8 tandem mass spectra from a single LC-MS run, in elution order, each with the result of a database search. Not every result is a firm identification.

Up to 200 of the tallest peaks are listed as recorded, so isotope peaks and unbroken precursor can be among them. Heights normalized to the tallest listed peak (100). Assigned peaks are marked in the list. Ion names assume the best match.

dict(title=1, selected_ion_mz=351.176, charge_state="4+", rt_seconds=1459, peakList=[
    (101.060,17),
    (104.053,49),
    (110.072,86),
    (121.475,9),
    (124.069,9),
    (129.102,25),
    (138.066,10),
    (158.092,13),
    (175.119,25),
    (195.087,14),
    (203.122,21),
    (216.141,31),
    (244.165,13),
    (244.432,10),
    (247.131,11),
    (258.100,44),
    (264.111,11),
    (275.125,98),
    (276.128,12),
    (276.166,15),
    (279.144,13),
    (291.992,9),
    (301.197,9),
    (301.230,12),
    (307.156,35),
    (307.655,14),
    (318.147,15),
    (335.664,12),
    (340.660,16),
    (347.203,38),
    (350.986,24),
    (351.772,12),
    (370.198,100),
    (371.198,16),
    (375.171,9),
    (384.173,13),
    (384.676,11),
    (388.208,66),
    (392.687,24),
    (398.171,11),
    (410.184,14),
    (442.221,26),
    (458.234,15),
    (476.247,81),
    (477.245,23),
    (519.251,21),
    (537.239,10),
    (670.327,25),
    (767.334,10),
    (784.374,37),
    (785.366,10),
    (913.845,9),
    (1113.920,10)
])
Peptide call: unidentified

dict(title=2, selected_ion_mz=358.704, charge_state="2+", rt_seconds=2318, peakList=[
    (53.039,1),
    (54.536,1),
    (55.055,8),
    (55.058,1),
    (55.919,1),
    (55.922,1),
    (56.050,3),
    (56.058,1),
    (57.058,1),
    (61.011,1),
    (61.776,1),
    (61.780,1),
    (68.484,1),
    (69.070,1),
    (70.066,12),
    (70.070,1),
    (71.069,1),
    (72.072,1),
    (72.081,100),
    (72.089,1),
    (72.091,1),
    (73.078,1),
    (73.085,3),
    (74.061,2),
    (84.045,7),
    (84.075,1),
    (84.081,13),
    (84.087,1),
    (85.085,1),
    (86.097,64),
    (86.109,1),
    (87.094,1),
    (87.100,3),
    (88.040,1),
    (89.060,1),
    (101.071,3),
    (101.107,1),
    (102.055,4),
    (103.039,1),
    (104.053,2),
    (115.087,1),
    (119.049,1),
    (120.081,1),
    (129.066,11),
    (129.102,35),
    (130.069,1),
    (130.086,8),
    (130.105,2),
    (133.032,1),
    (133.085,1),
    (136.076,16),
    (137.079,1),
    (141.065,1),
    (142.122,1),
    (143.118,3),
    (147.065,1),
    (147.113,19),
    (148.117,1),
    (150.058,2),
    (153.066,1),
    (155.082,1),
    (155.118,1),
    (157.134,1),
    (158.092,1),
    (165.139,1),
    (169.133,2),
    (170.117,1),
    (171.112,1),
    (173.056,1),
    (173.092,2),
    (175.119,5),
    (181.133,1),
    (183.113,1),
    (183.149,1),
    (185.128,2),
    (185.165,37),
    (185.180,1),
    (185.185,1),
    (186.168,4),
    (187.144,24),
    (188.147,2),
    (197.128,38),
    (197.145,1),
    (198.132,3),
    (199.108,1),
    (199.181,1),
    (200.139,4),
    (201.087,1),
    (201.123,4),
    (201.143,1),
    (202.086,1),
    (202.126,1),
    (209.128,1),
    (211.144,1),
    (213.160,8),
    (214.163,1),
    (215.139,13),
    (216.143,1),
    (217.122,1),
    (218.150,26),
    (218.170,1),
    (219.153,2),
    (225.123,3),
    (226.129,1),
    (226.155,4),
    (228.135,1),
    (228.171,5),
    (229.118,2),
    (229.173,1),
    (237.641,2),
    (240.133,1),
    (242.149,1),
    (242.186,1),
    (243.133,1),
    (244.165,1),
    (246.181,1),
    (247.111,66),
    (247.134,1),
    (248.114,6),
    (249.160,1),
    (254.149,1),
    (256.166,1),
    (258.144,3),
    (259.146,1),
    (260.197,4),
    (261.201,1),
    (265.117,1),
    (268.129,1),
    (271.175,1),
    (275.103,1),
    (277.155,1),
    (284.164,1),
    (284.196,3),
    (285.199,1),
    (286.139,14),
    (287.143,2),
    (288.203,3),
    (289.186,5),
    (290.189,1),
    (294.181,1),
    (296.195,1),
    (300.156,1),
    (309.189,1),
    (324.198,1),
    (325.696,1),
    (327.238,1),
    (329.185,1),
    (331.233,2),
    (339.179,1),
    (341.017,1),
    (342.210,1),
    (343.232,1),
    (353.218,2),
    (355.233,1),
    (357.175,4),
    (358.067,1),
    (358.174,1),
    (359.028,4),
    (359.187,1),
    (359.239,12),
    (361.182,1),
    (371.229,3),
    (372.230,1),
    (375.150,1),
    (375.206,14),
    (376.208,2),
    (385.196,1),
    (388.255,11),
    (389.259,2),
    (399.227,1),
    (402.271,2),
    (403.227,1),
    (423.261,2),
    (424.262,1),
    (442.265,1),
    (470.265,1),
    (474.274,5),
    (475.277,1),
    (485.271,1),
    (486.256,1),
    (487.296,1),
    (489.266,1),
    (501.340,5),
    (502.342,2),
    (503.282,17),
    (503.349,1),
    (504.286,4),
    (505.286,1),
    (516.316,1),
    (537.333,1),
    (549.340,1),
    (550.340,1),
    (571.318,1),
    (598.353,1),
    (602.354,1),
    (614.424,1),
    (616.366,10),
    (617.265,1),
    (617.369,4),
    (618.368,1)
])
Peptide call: not identified

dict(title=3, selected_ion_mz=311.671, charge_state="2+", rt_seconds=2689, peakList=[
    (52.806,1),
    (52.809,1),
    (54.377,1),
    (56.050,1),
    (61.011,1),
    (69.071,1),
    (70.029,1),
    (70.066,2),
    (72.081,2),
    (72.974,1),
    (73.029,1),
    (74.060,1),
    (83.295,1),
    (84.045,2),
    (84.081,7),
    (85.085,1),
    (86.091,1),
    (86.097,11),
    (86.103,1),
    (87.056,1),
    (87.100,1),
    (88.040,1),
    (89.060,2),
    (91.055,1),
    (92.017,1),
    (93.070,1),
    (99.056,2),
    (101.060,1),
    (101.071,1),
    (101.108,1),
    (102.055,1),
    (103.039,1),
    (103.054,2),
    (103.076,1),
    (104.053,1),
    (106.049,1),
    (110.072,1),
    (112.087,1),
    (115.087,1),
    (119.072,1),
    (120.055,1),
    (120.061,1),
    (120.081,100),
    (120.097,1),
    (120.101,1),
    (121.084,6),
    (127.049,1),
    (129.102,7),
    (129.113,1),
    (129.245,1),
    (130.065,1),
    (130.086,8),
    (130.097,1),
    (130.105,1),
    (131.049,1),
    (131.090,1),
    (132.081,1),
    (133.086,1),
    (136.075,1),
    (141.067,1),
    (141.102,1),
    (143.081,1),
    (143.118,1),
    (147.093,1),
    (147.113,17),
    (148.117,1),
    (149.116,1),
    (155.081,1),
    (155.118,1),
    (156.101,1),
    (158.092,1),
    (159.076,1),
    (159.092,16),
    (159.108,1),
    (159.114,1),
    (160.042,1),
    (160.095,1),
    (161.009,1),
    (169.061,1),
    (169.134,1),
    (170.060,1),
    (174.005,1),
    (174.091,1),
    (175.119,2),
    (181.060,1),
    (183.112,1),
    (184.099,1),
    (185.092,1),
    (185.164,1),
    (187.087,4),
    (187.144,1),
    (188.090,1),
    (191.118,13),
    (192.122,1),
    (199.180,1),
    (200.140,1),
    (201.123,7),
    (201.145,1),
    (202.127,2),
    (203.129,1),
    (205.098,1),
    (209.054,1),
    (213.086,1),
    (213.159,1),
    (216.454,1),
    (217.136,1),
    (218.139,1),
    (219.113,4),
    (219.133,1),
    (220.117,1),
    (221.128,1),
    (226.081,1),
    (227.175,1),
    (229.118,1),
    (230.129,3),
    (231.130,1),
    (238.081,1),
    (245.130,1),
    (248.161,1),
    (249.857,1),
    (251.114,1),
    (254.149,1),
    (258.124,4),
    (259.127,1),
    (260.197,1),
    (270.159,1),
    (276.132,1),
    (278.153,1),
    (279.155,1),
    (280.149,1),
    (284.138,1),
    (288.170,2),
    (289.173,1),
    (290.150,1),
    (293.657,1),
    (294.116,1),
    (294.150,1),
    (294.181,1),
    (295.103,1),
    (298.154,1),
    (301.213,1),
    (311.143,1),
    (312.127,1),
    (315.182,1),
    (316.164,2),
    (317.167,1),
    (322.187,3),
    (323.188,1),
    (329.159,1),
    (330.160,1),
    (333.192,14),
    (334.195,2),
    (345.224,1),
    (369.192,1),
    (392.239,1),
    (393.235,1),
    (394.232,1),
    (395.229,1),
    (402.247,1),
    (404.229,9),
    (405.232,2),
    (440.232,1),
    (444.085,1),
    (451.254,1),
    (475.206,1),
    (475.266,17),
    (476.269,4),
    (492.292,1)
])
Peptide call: not identified

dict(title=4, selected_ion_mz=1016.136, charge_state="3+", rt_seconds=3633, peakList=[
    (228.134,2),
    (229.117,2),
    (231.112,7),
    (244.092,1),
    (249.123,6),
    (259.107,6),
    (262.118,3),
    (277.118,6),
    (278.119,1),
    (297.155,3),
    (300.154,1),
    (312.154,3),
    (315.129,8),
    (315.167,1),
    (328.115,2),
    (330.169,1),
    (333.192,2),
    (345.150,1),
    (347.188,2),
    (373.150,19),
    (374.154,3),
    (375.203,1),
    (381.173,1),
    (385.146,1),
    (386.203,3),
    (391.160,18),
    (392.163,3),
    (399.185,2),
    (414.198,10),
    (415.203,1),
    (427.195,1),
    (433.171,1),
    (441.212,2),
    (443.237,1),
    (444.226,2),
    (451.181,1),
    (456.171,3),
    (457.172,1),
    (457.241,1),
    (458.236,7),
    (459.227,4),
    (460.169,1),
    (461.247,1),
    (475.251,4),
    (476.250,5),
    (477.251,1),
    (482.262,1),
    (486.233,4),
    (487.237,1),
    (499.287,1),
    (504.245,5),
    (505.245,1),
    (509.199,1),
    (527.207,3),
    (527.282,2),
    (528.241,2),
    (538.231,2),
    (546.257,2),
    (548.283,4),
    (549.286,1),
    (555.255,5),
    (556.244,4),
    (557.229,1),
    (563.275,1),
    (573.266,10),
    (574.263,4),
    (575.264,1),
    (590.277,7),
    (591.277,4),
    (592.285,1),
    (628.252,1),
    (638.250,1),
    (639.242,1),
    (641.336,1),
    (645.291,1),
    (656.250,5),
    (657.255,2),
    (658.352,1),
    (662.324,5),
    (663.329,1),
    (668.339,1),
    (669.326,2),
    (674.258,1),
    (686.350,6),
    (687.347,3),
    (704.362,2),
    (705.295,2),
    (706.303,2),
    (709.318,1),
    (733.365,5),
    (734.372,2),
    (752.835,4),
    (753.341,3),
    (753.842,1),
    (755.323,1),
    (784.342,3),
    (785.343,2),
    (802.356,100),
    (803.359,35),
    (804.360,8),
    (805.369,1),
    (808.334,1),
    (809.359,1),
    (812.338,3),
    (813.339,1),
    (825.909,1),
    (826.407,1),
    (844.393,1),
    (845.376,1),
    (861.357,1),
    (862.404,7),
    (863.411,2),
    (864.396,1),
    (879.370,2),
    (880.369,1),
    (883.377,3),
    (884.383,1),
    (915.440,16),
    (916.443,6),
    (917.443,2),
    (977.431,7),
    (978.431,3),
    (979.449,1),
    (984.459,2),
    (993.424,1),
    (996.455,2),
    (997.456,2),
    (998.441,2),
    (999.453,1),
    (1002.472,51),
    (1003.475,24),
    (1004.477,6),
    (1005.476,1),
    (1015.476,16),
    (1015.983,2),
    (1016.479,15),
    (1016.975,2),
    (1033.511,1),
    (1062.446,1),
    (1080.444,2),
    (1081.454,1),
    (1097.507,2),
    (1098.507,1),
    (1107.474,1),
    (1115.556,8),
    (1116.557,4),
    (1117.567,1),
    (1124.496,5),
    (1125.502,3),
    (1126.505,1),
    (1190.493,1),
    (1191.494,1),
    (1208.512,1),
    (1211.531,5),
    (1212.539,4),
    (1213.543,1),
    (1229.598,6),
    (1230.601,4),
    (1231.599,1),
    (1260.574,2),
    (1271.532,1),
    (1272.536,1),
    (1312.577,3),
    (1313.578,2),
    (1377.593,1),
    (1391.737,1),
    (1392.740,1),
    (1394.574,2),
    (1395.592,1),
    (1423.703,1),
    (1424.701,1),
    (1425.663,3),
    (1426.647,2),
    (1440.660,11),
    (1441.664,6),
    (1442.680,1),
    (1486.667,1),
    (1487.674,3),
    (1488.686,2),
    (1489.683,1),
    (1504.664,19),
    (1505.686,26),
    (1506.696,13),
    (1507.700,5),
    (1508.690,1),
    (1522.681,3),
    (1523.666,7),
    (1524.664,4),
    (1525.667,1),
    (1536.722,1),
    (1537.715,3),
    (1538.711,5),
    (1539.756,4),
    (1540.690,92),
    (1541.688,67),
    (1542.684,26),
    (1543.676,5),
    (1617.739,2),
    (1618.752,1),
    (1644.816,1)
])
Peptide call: no reliable match

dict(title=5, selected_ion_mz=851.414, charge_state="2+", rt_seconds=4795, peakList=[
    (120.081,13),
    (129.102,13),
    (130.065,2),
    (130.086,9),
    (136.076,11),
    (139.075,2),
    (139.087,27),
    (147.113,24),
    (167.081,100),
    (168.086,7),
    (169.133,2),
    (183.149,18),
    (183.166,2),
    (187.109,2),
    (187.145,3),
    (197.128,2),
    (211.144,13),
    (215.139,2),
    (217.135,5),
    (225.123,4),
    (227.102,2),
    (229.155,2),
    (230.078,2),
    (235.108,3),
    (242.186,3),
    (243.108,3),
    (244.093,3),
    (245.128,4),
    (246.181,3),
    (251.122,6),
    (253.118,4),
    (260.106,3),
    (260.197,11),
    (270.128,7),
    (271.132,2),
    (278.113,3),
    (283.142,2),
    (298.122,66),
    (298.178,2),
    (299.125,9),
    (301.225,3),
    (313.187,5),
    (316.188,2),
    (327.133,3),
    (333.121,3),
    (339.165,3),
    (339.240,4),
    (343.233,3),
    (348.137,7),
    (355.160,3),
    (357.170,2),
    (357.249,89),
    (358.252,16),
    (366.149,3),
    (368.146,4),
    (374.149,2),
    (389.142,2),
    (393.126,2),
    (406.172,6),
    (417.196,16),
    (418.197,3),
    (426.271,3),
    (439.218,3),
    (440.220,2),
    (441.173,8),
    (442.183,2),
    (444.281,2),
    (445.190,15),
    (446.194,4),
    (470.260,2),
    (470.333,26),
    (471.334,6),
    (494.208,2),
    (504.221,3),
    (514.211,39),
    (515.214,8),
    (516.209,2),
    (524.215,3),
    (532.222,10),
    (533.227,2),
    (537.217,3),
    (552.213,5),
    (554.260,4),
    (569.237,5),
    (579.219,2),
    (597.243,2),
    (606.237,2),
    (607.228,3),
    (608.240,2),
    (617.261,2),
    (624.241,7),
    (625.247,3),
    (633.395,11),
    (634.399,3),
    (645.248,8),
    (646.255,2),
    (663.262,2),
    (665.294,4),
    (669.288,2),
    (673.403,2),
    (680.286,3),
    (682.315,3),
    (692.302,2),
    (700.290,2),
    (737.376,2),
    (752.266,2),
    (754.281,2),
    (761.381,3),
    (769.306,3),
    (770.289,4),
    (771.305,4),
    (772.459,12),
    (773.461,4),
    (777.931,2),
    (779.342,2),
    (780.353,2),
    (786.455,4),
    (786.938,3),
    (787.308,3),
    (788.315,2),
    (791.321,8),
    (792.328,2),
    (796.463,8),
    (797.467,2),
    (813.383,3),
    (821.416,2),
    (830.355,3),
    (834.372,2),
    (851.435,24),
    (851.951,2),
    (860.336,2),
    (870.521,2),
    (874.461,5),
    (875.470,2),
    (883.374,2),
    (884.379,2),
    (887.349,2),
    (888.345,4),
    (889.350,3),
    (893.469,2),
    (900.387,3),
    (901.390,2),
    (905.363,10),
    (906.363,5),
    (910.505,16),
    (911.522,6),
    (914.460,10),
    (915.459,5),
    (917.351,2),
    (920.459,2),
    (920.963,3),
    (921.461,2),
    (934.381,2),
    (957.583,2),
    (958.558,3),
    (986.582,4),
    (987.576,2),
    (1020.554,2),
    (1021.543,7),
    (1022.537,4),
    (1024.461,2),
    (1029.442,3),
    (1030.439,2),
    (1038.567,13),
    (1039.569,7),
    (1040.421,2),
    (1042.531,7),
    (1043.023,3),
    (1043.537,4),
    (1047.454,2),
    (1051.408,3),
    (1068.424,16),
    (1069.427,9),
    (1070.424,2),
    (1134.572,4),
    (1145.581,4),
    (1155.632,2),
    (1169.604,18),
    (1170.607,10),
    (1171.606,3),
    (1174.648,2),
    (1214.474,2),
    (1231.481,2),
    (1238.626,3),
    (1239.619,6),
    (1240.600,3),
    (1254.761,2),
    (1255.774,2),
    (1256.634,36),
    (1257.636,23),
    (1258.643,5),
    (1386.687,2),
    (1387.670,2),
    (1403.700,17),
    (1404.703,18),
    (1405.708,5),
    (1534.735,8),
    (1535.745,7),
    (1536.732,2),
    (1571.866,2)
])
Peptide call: unassigned

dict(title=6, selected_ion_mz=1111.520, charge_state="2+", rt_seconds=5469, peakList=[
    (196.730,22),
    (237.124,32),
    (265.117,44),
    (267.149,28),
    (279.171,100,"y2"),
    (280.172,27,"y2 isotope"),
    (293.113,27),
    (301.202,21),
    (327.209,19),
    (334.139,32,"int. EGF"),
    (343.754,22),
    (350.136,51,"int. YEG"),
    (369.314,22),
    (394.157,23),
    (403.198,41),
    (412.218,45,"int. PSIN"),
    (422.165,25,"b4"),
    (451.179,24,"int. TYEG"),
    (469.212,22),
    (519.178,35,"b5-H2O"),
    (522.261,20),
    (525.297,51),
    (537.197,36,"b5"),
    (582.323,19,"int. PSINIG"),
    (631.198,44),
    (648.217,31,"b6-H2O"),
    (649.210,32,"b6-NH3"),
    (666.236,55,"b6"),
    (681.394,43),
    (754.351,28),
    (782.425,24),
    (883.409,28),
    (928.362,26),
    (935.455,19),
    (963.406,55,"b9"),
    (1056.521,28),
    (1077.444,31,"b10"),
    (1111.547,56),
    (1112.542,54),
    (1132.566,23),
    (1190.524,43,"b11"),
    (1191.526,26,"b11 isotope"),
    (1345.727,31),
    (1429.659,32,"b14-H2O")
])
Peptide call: SGYNDEPSINIGVTYEGFFL (prob. 90%)
Explained intensity: 47%

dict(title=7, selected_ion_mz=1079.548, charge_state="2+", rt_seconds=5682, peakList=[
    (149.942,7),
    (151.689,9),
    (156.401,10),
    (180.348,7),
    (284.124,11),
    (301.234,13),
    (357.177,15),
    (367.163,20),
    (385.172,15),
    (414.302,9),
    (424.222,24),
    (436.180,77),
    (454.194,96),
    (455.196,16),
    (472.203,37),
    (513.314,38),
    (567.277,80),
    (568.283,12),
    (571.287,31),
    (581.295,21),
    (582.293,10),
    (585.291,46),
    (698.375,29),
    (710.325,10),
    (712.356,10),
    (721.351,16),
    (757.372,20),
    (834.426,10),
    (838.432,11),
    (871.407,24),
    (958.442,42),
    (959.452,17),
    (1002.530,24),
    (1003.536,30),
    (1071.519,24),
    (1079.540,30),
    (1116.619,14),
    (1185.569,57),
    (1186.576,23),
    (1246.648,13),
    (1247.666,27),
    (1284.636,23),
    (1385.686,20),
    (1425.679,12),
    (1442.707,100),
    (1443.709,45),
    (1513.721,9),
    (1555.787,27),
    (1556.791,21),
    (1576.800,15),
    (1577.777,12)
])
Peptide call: no reliable match

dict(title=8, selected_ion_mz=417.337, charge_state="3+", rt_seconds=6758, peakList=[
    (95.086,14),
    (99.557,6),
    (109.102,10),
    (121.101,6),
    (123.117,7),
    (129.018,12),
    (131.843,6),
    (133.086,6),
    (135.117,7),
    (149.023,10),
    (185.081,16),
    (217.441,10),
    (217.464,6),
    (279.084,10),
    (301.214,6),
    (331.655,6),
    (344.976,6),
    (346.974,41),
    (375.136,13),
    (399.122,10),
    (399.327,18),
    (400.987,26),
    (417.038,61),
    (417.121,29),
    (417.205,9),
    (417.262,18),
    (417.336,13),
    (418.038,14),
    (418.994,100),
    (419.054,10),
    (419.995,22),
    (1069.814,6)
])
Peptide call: unassigned

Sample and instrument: Sample from Segatella baroniae B14. Proteins were subjected to digestion with trypsin. Fragmentation was carried out by HCD, with Q Exactive HF as the instrument.